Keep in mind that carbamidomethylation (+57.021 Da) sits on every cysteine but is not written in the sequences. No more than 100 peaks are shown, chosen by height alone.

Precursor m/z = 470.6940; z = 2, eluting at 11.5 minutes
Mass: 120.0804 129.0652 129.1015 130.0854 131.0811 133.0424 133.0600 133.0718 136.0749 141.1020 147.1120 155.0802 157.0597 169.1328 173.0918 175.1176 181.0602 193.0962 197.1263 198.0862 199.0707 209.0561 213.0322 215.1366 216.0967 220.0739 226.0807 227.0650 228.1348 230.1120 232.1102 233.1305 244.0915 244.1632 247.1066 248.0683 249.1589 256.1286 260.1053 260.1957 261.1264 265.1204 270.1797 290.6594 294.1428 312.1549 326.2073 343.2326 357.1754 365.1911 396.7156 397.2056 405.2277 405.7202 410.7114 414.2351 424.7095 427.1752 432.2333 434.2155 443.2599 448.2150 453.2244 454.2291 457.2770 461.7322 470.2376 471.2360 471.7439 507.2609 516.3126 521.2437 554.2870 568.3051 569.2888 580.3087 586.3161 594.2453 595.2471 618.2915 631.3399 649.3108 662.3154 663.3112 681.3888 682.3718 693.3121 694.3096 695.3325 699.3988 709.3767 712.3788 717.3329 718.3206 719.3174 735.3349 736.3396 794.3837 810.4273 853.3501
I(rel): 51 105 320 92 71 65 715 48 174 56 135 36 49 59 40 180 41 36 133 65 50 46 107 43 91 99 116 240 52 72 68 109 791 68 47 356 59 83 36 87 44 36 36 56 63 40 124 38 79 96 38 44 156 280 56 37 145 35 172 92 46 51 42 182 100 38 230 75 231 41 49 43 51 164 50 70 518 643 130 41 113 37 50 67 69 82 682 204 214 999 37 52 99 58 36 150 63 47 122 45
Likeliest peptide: SCVCCVR (prob. 99%)
Modifications: only the fixed ones; Error: +1.0 ppm; Bonds covered: 5 of 6; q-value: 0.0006; Protein match: Secreted protein (CELE_Y37D8A.19, Q9XWU9); Protein positions: 93-99; Protein's organism: Caenorhabditis elegans; Observed mass: 939.373 Da; Order not shown by the fragments: C5-V6
Peak annotations:
  693.3121 y5
  594.2453 y4
  248.0683 b2
  694.3096 y5 13C
  175.1176 y1
  595.2471 y4 13C
  220.0739 a2
  434.2155 y3
  133.0424 immonium C(cam)
  853.3501 y6
  427.1752 y6^2

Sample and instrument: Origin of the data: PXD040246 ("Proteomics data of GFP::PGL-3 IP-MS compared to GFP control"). Organism of origin: Caenorhabditis elegans. The digest was prepared with trypsin. MS instrument: Orbitrap Exploris 480 | fragmentation: HCD.